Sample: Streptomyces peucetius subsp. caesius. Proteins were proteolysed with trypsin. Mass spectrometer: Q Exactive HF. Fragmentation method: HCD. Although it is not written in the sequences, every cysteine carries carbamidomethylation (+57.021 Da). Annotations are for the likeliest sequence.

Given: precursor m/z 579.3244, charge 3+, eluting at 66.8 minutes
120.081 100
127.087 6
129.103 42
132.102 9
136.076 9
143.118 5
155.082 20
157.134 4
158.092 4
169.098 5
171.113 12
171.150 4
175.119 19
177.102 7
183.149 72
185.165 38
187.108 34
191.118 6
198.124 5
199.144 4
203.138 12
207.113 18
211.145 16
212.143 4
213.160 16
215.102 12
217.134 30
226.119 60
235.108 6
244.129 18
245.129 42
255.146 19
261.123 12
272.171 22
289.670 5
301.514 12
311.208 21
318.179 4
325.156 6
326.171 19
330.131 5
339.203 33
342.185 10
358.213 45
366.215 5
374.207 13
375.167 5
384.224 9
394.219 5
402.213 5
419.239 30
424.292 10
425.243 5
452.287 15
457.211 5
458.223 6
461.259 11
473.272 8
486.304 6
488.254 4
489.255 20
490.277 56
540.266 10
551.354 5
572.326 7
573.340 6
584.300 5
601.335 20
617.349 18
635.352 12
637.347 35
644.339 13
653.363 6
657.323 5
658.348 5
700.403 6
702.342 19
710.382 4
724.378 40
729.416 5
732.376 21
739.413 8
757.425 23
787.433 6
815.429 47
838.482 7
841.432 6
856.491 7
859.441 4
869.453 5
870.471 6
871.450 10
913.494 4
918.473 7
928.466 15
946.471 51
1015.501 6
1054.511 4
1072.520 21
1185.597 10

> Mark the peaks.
{"imm F": 120.08, "internal PGA": 226.12, "y4": 490.28, "y6": 724.38, "a2": 185.17, "y5": 637.35, "internal LPGA": 339.20, "y3": 419.24, "y2": 272.17, "y10": 1072.52, "y2-NH3": 255.15, "y1": 175.12, "b2": 213.16, "internal PGALL": 452.29, "y8": 928.47, "y11": 1185.60, "y7": 871.45, "y9": 1015.50, "y3-NH3": 402.21, "b6": 551.35, "y11-H2O++": 584.30, "y10-H2O": 1054.51, "y1-NH3": 158.09}

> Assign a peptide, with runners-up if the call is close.
VLPGALLGSGFSFAFPR 99%

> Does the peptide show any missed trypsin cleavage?
There are none.

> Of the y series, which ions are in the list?
y1, y2, y3, y4, y5, y6, y7, y8, y9, y10 and y11.

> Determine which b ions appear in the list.
b2 and b6.

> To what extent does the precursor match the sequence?
Using the theoretical m/z of 579.3225, one obtains an error of +3.2 ppm.